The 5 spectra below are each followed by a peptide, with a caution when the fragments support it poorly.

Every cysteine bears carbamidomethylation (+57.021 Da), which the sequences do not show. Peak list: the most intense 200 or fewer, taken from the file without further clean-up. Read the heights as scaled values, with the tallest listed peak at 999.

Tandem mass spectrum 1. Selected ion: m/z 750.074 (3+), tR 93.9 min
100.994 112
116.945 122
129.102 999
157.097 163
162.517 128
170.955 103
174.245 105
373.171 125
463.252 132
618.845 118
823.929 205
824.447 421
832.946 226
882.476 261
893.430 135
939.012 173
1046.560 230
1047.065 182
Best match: GVSEIVQNGKHFKFTITAGSK (high, 90%)
PTMs: none
Chemical formula: C101H162N28O30
Explained intensity: 65%
Bond coverage: 5 of 20
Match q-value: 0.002
Peak annotations:
- 129.102: a2
- 157.097: b2
- 373.171: b4
- 463.252: y5
- 618.845: y11 2+
- 823.929: y15-NH3 2+
- 824.447: y8
- 1046.560: y19 2+
- 1047.065: y19 2+ 13C

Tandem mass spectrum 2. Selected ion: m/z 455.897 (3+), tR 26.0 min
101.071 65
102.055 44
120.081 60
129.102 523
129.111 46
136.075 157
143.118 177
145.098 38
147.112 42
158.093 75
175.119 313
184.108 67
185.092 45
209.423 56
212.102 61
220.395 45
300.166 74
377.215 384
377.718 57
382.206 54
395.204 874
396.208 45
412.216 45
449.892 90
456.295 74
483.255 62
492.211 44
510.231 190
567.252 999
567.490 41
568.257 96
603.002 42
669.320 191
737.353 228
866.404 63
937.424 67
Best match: QTAKAEGLGDGYR (very high, 99%)
PTMs: none
Chemical formula: C57H92N18O21
Explained intensity: 65%
Bond coverage: 6 of 12
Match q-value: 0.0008
Peak annotations:
- 101.071: a1
- 102.055: imm(E)
- 136.075: imm(Y)
- 158.093: y1-NH3
- 175.119: y1
- 212.102: b2-H2O
- 395.204: y3
- 396.208: y3 13C
- 412.216: b4-NH3
- 449.892: precursor-H2O 3+
- 483.255: b5-NH3
- 510.231: y4
- 567.252: y5
- 568.257: y5 13C
- 669.320: b7-NH3
- 737.353: y7
- 866.404: y8

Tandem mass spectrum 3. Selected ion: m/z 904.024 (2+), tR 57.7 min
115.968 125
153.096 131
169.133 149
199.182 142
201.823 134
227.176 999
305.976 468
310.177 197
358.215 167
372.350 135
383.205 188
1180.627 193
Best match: ILMVGLDAAGKTTILYK (low, 60%); or other (low, 40%)
Peak annotations:
- 199.182: a2
- 227.176: b2
- 310.177: y2
- 358.215: b3

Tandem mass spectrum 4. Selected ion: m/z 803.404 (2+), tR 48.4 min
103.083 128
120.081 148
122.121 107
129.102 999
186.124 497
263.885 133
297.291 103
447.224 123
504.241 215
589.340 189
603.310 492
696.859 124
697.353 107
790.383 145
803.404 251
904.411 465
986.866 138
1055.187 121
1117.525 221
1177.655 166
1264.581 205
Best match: NVKFNVWDVGGQDK (very high, 99%)
PTMs: none
Chemical formula: C72H108N20O22
Explained intensity: 74%
Bond coverage: 7 of 13
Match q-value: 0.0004
Peak annotations:
- 120.081: imm(F)
- 129.102: y1-H2O
- 186.124: a2
- 447.224: y4
- 504.241: y5
- 603.310: y6
- 696.859: y12 2+
- 803.404: precursor 2+
- 904.411: y8
- 1117.525: y10
- 1264.581: y11

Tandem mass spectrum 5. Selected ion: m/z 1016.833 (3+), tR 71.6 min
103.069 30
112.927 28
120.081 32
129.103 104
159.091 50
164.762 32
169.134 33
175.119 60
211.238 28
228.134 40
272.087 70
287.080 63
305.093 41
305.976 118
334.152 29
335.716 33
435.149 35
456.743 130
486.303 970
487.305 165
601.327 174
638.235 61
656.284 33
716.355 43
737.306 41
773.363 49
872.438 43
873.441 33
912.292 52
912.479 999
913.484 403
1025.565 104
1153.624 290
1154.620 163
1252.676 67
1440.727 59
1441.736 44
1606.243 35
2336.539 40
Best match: GSCFWVAESEEKVVGMVGALPVDDPTLR (high, 90%)
PTMs: only the fixed ones
Chemical formula: C134H210N34O43S2
Explained intensity: 84%
Bond coverage: 12 of 27
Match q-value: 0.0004
Peak annotations:
- 120.081: imm(F)
- 159.091: imm(W)
- 175.119: y1
- 228.134: int(VGA)
- 287.080: b3-H2O
- 305.093: b3
- 334.152: int(FW)
- 456.743: y8 2+
- 486.303: y4
- 487.305: y4 13C
- 601.327: y5
- 638.235: b5
- 716.355: y6
- 737.306: b6
- 912.479: y8
- 913.484: y8 13C
- 1025.565: y9
- 1153.624: y11
- 1154.620: y11 13C
- 1252.676: y12
- 1440.727: y14
- 1441.736: y14 13C

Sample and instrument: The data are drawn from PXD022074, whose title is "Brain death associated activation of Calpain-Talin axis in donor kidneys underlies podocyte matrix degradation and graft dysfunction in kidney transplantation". The origin of the sample is Homo sapiens. The study asks whether proteolytic degradation of podocyte cytoskeletal proteins in kidneys donated after brain death relates to post-transplant graft dysfunction. Pooled donor kidney biopsies from suboptimal and good outcome groups were separated by SDS-PAGE, and gel lanes were cut into slices for protein topography and migration analysis (PROTOMAP). Each pool was run in two aliquot lanes. Enzymatic digestion was performed using trypsin. The experiment used Q Exactive HF as its mass spectrometer.